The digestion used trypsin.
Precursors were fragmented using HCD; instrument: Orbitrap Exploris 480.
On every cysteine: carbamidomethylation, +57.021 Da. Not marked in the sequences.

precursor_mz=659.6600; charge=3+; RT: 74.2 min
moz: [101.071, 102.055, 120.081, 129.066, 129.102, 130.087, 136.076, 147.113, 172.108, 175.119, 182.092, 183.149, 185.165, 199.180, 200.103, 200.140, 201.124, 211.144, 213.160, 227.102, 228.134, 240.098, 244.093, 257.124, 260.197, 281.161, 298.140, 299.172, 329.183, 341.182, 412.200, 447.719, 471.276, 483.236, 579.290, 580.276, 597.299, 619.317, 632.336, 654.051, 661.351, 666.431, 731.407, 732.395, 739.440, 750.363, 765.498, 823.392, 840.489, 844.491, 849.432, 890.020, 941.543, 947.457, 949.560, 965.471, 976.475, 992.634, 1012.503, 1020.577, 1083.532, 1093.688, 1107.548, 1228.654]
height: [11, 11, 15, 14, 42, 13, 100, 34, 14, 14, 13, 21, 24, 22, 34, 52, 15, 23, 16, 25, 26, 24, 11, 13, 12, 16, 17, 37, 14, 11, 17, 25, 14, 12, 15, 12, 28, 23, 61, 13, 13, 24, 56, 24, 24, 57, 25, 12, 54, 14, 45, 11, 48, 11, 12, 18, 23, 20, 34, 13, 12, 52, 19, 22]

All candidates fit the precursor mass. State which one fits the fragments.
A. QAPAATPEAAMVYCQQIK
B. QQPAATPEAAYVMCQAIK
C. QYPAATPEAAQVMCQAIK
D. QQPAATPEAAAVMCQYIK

The answer is B. A count of matched b and y ions gives 3 for A, 11 for B, 5 for C and 8 for D.

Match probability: 0.99
Annotation: 101.071 is a1 | 102.055 is E immonium | 129.102 is y1-H2O | 130.087 is y1-NH3 | 136.076 is Y immonium | 147.113 is y1 | 240.098 is b2-NH3 | 257.124 is b2 | 260.197 is y2 | 298.140 is internal PEA | 341.182 is internal PAAT | 579.290 is b6-H2O | 580.276 is b6-NH3 | 597.299 is b6 | 619.317 is y5 | 750.363 is y6 | 823.392 is b8 | 849.432 is y7 | 947.457 is b10-H2O | 965.471 is b10 | 1012.503 is y8 | 1083.532 is y9
Apparently also in the isolation window: QAVPLLKSEAPIVGTGIER (3+, m/z 660.05): 175.119 is y1 | 200.103 is b2 | 299.172 is b3 | 632.336 is y6 | 731.407 is y7 | 844.491 is y8 | 941.543 is y9 | 1228.654 is y12